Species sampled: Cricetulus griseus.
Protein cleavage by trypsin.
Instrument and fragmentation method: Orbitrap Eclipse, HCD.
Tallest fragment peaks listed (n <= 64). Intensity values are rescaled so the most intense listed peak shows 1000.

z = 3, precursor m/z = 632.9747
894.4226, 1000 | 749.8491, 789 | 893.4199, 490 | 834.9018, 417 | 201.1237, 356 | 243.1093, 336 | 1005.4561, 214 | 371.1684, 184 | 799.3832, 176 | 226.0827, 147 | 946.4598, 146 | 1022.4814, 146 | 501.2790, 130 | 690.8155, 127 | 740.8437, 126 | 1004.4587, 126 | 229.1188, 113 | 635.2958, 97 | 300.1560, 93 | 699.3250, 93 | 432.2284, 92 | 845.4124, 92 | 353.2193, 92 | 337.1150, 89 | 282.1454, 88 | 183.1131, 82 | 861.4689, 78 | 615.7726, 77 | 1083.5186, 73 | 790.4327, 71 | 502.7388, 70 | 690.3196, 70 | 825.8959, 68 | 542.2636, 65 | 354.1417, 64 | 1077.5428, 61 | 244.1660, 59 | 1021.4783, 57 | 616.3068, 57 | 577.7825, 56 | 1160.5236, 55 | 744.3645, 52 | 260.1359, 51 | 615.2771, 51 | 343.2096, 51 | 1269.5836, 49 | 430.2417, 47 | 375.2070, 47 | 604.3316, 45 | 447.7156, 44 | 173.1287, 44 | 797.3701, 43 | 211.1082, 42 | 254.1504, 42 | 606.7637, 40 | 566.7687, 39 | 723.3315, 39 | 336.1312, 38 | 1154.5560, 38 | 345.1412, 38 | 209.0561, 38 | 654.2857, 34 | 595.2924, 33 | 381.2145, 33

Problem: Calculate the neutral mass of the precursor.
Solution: Result 1895.902 Da; calc: (m/z − 1.00728) × 3.

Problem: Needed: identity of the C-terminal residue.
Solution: Arginine (R)

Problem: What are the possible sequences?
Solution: EVAVTQDAHTTQDASPAR [high]

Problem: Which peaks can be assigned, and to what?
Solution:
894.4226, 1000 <unassigned> | 749.8491, 789 <y14++> | 893.4199, 490 <unassigned> | 834.9018, 417 <y16++> | 201.1237, 356 <a2+> | 243.1093, 336 <unassigned> | 1005.4561, 214 <unassigned> | 371.1684, 184 <unassigned> | 799.3832, 176 <y15++> | 226.0827, 147 <unassigned> | 946.4598, 146 <y9+> | 1022.4814, 146 <unassigned> | 501.2790, 130 <y5+> | 690.8155, 127 <y13-NH3++> | 740.8437, 126 <y14-H2O++> | 1004.4587, 126 <unassigned> | 229.1188, 113 <b2+> | 635.2958, 97 <y12++> | 300.1560, 93 <b3+> | 699.3250, 93 <y13++> | 432.2284, 92 <unassigned> | 845.4124, 92 <y8+> | 353.2193, 92 <unassigned> | 337.1150, 89 <unassigned> | 282.1454, 88 <b3-H2O+> | 183.1131, 82 <unassigned> | 861.4689, 78 <unassigned> | 615.7726, 77 <unassigned> | 1083.5186, 73 <y10+> | 790.4327, 71 <unassigned> | 502.7388, 70 <unassigned> | 690.3196, 70 <unassigned> | 825.8959, 68 <y16-H2O++> | 542.2636, 65 <y10++> | 354.1417, 64 <unassigned> | 1077.5428, 61 <unassigned> | 244.1660, 59 <unassigned> | 1021.4783, 57 <unassigned> | 616.3068, 57 <y6+> | 577.7825, 56 <y11++> | 1160.5236, 55 <unassigned> | 744.3645, 52 <y7+> | 260.1359, 51 <unassigned> | 615.2771, 51 <unassigned> | 343.2096, 51 <y3+> | 1269.5836, 49 <y12+> | 430.2417, 47 <y4+> | 375.2070, 47 <unassigned> | 604.3316, 45 <unassigned> | 447.7156, 44 <unassigned> | 173.1287, 44 <unassigned> | 797.3701, 43 <b8-NH3+> | 211.1082, 42 <b2-H2O+> | 254.1504, 42 <unassigned> | 606.7637, 40 <unassigned> | 566.7687, 39 <unassigned> | 723.3315, 39 <unassigned> | 336.1312, 38 <unassigned> | 1154.5560, 38 <y11+> | 345.1412, 38 <TQD internal> | 209.0561, 38 <unassigned> | 654.2857, 34 <unassigned> | 595.2924, 33 <unassigned> | 381.2145, 33 <b4-H2O+>
Likely interfering peptide: TSSEASVSSSVPK (2+, m/z 633.32): y2+ 244.1660, y6+ 604.3316, y8+ 790.4327, y9+ 861.4689, y11+ 1077.5428